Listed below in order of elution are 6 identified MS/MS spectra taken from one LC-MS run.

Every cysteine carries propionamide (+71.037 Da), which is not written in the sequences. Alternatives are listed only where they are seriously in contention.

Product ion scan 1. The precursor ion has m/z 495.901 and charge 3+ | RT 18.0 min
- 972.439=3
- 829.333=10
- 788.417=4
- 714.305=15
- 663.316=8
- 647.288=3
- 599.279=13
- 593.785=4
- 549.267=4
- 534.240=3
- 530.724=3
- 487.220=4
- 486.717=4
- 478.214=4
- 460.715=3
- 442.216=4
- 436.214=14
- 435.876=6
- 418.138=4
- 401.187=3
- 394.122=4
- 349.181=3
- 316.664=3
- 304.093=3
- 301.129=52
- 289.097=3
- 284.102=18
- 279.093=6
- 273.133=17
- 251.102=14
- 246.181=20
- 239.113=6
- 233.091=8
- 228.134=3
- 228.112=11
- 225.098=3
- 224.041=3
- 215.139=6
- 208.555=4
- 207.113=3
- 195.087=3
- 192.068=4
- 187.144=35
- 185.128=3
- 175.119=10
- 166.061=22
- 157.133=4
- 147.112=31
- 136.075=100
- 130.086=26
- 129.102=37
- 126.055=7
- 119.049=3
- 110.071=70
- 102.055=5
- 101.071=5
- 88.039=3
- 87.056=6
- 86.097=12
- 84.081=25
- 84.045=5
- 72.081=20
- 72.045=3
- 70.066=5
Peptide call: YHTINGHNCEVK [0.90]
Mods: only the fixed ones | Chemical formula: C63H96N20O20S | Calculated mass: 1484.6830 Da | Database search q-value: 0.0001
Ion assignments:
147.112	y1
246.181	y2
549.267	y4
663.316	y5
301.129	b2
129.102	y1-H2O
130.086	y1-NH3
273.133	a2
187.144	internal TI-CO
195.087	internal GH
215.139	internal TI
228.134	internal IN
239.113	internal HT
289.097	internal NC
304.093	internal CE
418.138	internal NCE
72.081	imm. V
84.045	imm. E-H2O
84.081	imm. K-NH3
86.097	imm. L/I
87.056	imm. N
102.055	imm. E
110.071	imm. H
136.075	imm. Y

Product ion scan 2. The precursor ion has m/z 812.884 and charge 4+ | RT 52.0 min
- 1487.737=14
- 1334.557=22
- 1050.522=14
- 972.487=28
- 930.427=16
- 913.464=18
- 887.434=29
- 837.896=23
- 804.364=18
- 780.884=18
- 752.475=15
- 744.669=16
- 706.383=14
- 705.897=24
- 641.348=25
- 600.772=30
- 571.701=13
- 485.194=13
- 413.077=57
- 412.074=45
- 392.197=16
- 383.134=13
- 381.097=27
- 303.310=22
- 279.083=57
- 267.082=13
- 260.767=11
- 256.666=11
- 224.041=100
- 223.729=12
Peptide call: CPTDELSLSNCAVVNEKDFQSGQHVMVR [0.90]
Mods: only the fixed ones | Chemical formula: C135H218N40O47S3 | Calculated mass: 3247.5060 Da | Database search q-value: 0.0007
Ion assignments:
641.348	y5
913.464	y8
780.884	y13++
837.896	y14++
887.434	y15++
972.487	y17++
930.427	b8
1050.522	y18-H2O++

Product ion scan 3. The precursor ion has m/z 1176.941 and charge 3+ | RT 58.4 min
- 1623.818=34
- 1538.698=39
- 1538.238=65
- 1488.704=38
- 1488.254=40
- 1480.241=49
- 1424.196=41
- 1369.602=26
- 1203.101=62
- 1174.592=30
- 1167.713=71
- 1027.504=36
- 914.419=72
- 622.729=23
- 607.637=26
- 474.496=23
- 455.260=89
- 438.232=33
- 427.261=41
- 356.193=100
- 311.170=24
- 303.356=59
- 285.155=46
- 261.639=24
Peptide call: VANAVVQNAEQGPNAEQLGQLLKELPEEQQQR [0.90]
Mods: none | Chemical formula: C149H246N46O53 | Calculated mass: 3527.7968 Da | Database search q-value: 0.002
Ion assignments:
914.419	y7
1027.504	y8
1174.592	y20++
1203.101	y21++
1424.196	y25++
1488.254	y26++
285.155	b3
356.193	b4
455.260	b5
438.232	b5-NH3
427.261	a5

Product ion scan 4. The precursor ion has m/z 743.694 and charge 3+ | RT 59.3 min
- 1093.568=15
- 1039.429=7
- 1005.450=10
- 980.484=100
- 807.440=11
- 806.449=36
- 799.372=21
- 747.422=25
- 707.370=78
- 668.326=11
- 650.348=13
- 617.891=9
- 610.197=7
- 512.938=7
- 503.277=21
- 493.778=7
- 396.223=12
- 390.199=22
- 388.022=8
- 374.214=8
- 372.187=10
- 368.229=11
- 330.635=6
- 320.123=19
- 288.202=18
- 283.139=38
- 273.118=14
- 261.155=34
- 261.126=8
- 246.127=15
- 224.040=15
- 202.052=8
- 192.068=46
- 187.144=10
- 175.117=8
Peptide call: SSYPGQITGNMICVGFLEGGK [0.90]
Mods: only the fixed ones | Chemical formula: C97H153N25O31S2 | Calculated mass: 2228.0606 Da | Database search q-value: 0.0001
Ion assignments:
261.155	y3
390.199	y4
503.277	y5
650.348	y6
707.370	y7
980.484	y9
1093.568	y10
372.187	y4-H2O
320.123	b3-H2O
273.118	internal TGN
283.139	internal PGQ
396.223	internal PGQI

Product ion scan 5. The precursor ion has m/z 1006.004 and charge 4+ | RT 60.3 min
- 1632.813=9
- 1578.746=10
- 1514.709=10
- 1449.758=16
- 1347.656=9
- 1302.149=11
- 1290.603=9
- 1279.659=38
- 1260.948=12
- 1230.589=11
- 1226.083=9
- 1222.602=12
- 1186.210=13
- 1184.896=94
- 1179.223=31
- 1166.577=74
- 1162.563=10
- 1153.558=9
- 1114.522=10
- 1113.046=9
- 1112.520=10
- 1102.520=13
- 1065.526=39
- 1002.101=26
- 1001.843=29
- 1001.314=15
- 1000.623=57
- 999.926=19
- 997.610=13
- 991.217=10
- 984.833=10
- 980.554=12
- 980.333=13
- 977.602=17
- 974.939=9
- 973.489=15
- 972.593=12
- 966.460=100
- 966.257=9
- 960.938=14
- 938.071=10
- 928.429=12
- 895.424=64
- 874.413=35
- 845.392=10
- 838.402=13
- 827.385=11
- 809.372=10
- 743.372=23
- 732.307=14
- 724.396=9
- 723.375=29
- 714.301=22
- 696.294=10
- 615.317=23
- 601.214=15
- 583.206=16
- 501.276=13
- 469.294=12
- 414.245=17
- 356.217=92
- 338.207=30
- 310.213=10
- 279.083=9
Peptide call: ELLLPNWQGSGSHGLTIAQRDDGVFVQEVMQNSPAAR [0.90]
Mods: none | Chemical formula: C174H274N52O56S | Calculated mass: 4019.9912 Da | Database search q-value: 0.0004
Ion assignments:
414.245	y4
501.276	y5
615.317	y6
743.372	y7
874.413	y8
973.489	y9
1102.520	y10
1230.589	y11
1632.813	y15
1114.522	y31+++
1184.896	y33+++
1222.602	y34+++
356.217	b3
469.294	b4
1065.526	y19-NH3++
338.207	b3-H2O

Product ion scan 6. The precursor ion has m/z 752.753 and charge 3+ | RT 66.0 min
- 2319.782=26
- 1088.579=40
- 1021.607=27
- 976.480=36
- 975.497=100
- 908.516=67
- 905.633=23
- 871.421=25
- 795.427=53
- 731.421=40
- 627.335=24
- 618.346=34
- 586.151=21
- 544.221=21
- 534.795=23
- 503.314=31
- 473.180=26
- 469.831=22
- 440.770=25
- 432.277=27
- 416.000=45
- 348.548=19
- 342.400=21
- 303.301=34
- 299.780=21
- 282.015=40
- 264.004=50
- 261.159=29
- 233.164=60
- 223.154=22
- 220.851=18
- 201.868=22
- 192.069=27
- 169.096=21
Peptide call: LAKENAPAIIFIDEIDAIATK [0.99]
Mods: none | Chemical formula: C103H170N24O32 | Calculated mass: 2255.2413 Da | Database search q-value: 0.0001
Ion assignments:
432.277	y4
503.314	y5
618.346	y6
731.421	y7
975.497	y9
1088.579	y10
627.335	b6
795.427	b8
908.516	b9
1021.607	b10

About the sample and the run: Sample origin: Mus musculus. The study asks which proteins preferentially bind active ARHGAP36 isoform 2, a Gli-activating GAP-like protein. NIH-3T3 fibroblasts were retrovirally transduced with LAP-tagged wild-type or inactive L317P mutant ARHGAP36, and interactors were isolated by tandem affinity purification and compared by spectral counting. Protease: trypsin.